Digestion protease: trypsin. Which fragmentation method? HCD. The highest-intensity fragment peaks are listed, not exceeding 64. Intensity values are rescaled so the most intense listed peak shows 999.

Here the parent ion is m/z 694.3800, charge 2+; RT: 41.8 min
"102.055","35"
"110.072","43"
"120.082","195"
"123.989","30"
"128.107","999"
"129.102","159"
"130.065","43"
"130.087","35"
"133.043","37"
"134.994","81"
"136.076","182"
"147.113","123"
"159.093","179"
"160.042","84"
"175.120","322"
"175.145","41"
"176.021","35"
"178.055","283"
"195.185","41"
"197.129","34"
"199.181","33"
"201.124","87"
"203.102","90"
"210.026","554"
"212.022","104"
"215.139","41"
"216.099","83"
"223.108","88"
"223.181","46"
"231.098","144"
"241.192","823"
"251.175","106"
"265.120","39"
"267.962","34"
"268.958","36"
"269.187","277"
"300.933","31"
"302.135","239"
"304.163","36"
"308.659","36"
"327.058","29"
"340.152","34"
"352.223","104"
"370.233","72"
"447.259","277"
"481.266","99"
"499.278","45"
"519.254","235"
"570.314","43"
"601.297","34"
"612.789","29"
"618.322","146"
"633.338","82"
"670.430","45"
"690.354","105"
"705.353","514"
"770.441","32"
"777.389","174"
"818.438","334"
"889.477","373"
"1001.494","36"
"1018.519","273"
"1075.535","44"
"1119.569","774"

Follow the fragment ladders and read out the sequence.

The precursor's neutral mass is 1386.745 Da, given m/z 694.3800 and charge 2+.

y series (read from the C-terminus; start 19.018, water plus a proton):
y1 175.120: +156.102 = R
y2 304.163: +129.043 = E
y4 519.254: +215.091 = possibly N + T, or Q + S
y5 618.322: +99.068 = V
y6 705.353: +87.031 = S
y7 818.438: +113.085 = L/I
y8 889.477: +71.039 = A
y9 1018.519: +129.042 = E
y10 1119.569: +101.050 = T
From the end of the y ladder to the whole peptide (MH+): 268.18 = a gap that this step does not resolve

Reading from the N-terminal end, the b series starts at a proton (1.007):
b? 269.187: +268.180 = a gap that this step does not resolve
b? 370.233: +101.046 = T
b? 499.278: +129.045 = E
b? 570.314: +71.036 = A

Together the steps give [gap 268.180]TEALSV[gap 215.091]ER, with each open stretch written as its mass. Leu and Ile weigh the same, so both are written L.

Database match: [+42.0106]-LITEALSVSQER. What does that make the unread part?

[+42.0106]-LI accounts for the 268.180 gap (calc. 268.179).
SQ accounts for the 215.091 gap (calc. 215.091).
Calculated mass 1386.735 Da; observed 1386.745 Da.

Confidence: very likely, 90%
Interpreted peaks: y1 (175.120), y2 (304.163), y4 (519.254), y5 (618.322), y6 (705.353), y7 (818.438), y8 (889.477), y9 (1018.519), y10 (1119.569), b2 (269.187), b3 (370.233), b4 (499.278), b5 (570.314), y5-17 (601.297), y9-17 (1001.494), b2-18 (251.175), b3-18 (352.223), b4-18 (481.266), a1 (128.107), a2 (241.192), int IT-18 (197.129), int LS (201.124), int TE-28 (203.102), int IT (215.139), int SQ (216.099), int TE (231.098), int TEA (302.135), E immonium (102.055)